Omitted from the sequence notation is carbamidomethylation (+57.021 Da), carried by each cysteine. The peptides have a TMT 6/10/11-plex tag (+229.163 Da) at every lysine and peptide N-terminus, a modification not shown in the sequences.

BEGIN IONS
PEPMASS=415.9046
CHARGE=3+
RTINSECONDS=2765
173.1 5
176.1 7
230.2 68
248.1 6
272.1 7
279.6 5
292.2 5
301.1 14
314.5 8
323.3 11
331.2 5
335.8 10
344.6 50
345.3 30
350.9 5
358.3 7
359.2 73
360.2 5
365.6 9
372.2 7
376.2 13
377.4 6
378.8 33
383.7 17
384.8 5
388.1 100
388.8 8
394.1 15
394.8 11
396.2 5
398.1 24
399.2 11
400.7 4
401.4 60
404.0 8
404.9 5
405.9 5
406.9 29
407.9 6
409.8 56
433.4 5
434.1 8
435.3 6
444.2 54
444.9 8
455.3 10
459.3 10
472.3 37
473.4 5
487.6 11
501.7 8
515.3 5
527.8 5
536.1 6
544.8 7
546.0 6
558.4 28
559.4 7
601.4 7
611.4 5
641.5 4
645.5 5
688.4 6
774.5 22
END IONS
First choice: ASAVSELSPR (0.99)
PTMs: only the fixed ones
Molecular formula: C50[13C]4H93N14[15N]O18
Calculated monoisotopic mass: 1244.6928 Da
Mass error: -0.6 ppm
Species: Homo sapiens
Residues whose order the peaks leave open: A1-A3, P9-R10
Annotation: 388.1 = b(6) 2+ or b(2) | 359.2 = y(3) | 409.8 = prec-H2O 3+ | 444.2 = b(7) 2+ | 344.6 = y(6) 2+ | 472.3 = y(4) | 378.8 = b(6)-H2O 2+ | 558.4 = b(4) | 774.5 = b(6) | 394.1 = y(7) 2+ | 301.1 = b(1) or y(5) 2+ | 487.6 = b(8) 2+ | 323.3 = b(5) 2+ | 335.8 = y(6)-H2O 2+ | 455.3 = y(4)-NH3 | 459.3 = b(3) | 559.4 = b(4) M+1 | 272.1 = y(2) | 601.4 = y(5) | 688.4 = y(6) | 645.5 = b(5)

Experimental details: The sample originates from Homo sapiens. Sample details: fraction: 18. Cleavage enzyme: trypsin. Acquisition details: instrument Orbitrap Fusion Lumos, fragmentation CID. Low-resolution MS/MS; allow 0.5 m/z on fragment masses.